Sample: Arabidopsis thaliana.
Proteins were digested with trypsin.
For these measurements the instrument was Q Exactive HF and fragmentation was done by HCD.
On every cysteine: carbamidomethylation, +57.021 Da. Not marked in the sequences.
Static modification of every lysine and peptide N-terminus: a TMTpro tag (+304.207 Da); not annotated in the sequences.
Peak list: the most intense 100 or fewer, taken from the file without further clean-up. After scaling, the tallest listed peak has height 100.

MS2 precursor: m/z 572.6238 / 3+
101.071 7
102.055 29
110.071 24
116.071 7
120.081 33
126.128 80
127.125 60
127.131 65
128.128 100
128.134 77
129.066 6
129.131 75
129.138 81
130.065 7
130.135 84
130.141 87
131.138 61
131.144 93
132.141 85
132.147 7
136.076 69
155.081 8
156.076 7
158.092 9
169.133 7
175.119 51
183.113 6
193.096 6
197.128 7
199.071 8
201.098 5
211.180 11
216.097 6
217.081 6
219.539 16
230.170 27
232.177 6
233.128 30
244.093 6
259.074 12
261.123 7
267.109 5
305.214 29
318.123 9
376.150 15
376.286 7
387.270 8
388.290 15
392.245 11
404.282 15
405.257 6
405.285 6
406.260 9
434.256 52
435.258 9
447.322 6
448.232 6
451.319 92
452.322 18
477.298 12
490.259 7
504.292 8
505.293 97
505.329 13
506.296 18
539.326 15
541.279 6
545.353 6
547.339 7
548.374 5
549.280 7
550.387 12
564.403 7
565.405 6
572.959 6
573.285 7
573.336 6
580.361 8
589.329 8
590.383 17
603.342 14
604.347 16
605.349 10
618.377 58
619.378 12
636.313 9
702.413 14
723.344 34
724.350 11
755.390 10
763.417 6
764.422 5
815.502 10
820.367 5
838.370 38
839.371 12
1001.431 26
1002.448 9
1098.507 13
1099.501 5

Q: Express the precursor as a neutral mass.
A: Neutral mass = 3 × (m/z − 1.00728) = 1714.850 Da.

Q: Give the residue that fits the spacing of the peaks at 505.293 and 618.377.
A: With a residue mass of 113.084, leucine or isoleucine (L/I) matches the gap of 113.084.

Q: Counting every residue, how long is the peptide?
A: Its length is 12 residues.

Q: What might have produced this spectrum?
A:
- EAIPYDSSTLCR | very high, 99%

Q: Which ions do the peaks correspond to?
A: 128.128 (reporter) | 505.293 (b2) | 131.144 (reporter) | 130.141 (reporter) | 132.141 (reporter) | 130.135 (reporter) | 129.138 (reporter) | 126.128 (reporter) | 128.134 (reporter) | 129.131 (reporter) | 136.076 (imm(Y)) | 127.131 (reporter) | 131.138 (reporter) | 127.125 (reporter) | 618.377 (b3) | 434.256 (b1) | 175.119 (y1) | 838.370 (y7) | 723.344 (y6) | 102.055 (imm(E)) | 305.214 (whole tag) | 1001.431 (y8) | 506.296 (b2 iso1) | 590.383 (a3) | 376.150 (int(PYD)) | 839.371 (y7 iso1) | 619.378 (b3 iso1) | 477.298 (a2) | 724.350 (y6 iso1) | 318.123 (y2-NH3) | 636.313 (y5) | 158.092 (y1-NH3) | 406.260 (a1) | 435.258 (b1 iso1) | 132.147 (reporter) | 549.280 (y4) | 448.232 (y3) | 820.367 (y7-H2O)

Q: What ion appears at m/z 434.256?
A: m/z 434.256 is identified as b1, representing the first residue (E), charge 1+.